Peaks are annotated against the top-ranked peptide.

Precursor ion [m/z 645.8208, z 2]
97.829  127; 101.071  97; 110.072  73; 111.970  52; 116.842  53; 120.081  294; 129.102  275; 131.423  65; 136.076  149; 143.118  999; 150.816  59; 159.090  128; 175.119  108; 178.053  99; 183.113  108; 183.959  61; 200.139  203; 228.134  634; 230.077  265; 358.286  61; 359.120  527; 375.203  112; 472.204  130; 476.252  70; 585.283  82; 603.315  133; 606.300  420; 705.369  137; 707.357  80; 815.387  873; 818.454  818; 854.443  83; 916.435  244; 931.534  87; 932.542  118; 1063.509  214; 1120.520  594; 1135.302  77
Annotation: 175.119 y1 +R; 603.315 y5; 815.387 y7 +PD; 916.435 y8 +T; 1063.509 y9 +F; 1120.520 y10 +G; 228.134 b2 +[Carbamidomethyl]-IG; 375.203 b3 +F; 476.252 b4 +T; 143.118 a1; 200.139 a2; 120.081 F immonium
Likeliest peptide: [Carbamidomethyl]-IGFTPDEEIGR
Confidence in the match: strong, 85%
Modified residues: carbamidomethylation on the N-terminus
Calculated mass: 1289.6252 Da
Precursor error: +1.4 ppm
Bonds covered: 6 of 10
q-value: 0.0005
Source protein: Peptidase T (pepT, A0A1M5PV13)
Position in protein: 169-179
Observed mass: 1289.627 Da

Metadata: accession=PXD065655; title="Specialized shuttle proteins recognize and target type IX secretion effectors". The biological material was derived from Flavobacterium johnsoniae. Peptides were generated by digestion with trypsin. Note that the instrument was Q Exactive Plus. Peaks come from MaxQuant's processed lists, in which most multiply charged fragments are given as 1+.